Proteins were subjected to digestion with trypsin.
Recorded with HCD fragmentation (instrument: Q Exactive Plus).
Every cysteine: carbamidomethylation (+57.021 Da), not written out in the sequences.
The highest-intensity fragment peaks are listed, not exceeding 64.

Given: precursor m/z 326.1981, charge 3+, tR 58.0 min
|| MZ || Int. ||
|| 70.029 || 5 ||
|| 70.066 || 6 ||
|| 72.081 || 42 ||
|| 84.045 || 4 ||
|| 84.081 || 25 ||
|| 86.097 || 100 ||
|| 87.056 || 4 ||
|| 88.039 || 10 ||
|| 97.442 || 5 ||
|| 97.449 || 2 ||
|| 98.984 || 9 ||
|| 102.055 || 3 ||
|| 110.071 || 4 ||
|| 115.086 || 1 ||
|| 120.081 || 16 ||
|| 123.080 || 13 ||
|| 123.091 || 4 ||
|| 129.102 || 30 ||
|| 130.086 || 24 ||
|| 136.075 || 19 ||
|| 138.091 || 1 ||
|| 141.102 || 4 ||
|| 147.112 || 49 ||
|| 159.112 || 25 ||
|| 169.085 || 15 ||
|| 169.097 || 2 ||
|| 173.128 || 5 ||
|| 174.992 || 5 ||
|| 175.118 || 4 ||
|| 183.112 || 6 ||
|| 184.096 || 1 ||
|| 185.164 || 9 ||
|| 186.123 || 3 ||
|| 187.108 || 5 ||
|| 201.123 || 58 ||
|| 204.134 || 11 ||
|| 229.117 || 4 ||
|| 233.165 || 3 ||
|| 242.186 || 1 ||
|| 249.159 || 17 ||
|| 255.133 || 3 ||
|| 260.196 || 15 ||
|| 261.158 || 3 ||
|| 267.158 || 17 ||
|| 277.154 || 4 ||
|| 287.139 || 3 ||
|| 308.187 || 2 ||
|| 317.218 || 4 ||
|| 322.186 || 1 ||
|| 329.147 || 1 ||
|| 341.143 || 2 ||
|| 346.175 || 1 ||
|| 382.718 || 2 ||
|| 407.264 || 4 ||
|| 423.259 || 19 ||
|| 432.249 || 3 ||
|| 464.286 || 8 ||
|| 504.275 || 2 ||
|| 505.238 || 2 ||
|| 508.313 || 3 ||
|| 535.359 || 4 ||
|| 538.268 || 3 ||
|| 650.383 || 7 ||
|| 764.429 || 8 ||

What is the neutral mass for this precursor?
From (m/z − 1.00728) × 3 we get 975.572 Da.

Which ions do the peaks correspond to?
147.112 y1
260.196 y2
407.264 y3
204.134 y3++
535.359 y4
650.383 y5
764.429 y6
382.718 y6++
432.249 y7++
129.102 y1-H2O
130.086 y1-NH3
242.186 y2-H2O
277.154 b5-NH3++
185.164 a2
233.165 internal FI-CO
261.158 internal FI
329.147 internal VND
505.238 internal NDKF
72.081 imm(V)
84.081 imm(K-NH3)
86.097 imm(L/I)
87.056 imm(N)
88.039 imm(D)
120.081 imm(F)

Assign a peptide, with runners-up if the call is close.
{"LVNDKFIK": "near certain"}